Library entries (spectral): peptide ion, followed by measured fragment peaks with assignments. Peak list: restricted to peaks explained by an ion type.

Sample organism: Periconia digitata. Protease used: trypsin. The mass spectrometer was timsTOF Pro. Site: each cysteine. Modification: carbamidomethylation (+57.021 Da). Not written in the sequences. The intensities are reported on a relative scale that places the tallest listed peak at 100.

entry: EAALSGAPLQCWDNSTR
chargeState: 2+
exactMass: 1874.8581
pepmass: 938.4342
ProductMz	norm. int. %	annotation
1875.845	100	p
1675.769	4	y15
1605.734	3	y14 M+1
1604.736	3	y14
1491.657	7	y13
1404.617	6	y12
1347.601	2	y11
1276.572	27	y10
1066.443	3	y8
810.431	1	b9
778.337	2	y6
600.294	14	b7
592.258	2	y5
582.283	7	b7-H2O
572.301	4	a7
529.250	1	b6
511.248	3	b6-H2O
472.234	2	b5
459.222	1	y4-H2O
385.206	1	b4
Estimated confidence: secure, 99%

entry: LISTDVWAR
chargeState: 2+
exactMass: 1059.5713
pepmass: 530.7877
ProductMz	norm. int. %	annotation
947.505	8	y8
834.403	100	y7
747.383	9	y6
646.321	12	y5
629.309	2	y5-NH3
432.237	3	y3
415.215	1	y3-NH3
314.202	2	b3
227.171	1	b2
Estimated confidence: probable, 90%

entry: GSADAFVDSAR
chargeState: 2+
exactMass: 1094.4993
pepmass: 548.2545
ProductMz	norm. int. %	annotation
1038.471	1	y10
951.449	11	y9
933.433	2	y9-H2O
880.406	65	y8
863.386	3	y8-NH3
765.377	56	y7
694.345	100	y6
676.326	2	y6-H2O
648.290	2	b7
539.248	10	p-H2O++
531.213	3	b6-H2O
448.208	20	y4
430.203	2	y4-H2O
402.156	6	b5
384.146	5	b5-H2O
374.161	2	a5
333.181	4	y3
331.118	2	b4
313.108	2	b4-H2O
Estimated confidence: secure, 99%